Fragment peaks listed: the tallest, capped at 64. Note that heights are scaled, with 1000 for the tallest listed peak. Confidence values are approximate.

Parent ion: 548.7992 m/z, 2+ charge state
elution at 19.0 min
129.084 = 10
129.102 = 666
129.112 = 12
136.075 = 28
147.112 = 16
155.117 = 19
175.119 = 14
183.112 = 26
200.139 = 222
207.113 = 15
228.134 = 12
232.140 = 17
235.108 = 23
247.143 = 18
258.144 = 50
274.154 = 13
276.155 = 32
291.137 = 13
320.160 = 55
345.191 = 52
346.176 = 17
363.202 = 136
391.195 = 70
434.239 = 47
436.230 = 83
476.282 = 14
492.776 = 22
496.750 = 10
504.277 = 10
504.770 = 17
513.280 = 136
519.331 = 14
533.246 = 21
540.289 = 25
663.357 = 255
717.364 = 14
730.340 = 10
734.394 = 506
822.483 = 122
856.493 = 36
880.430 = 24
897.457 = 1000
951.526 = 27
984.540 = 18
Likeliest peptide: AKYAINGFGR
Match confidence: confident
Competing matches: n/a
Chemical formula: C50H77N15O13
Calculated monoisotopic mass: 1095.5825 Da
Mass error: +1.2 ppm
Explained intensity: 68%
Backbone bonds with an ion: 7 of 9
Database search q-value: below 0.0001
Source protein: Glyceraldehyde-3-phosphate dehydrogenase (Amuc_1417, B2UKW7)
Observed mass: 1095.584 Da
Annotation: imm(Y) at 136.075 | y1 at 175.119 | b2-NH3 at 183.112 | b2 at 200.139 | YA-CO internal at 207.113 | IN internal at 228.134 | y2 at 232.140 | YA internal at 235.108 | b3-H2O at 345.191 | b3-NH3 at 346.176 | b3 at 363.202 | b4 at 434.239 | y4 at 436.230 | y9-NH3++ at 504.770 | y9++ at 513.280 | y5-NH3 at 533.246 | precursor-NH3++ at 540.289 | y6 at 663.357 | y7-NH3 at 717.364 | y7 at 734.394 | y8-NH3 at 880.430 | y8 at 897.457
Another precursor seems to contribute: IQLRVPDEK, charge 2, m/z 549.32; its peaks: y1 at 147.112 | y2 at 276.155 | b7 at 822.483 | y7 at 856.493 | b8 at 951.526 | y8 at 984.540

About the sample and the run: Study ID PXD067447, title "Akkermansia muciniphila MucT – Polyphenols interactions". Sample from Akkermansia muciniphila ATCC BAA-835. Recorded for this sample: strain: MucT (ATCC BAA-835); material: cells; medium: basal medium; treatment: vehicle control; time: 12 h. The peptides result from digestion with trypsin. Spectra were acquired by HCD fragmentation; the instrument was Orbitrap Exploris 480.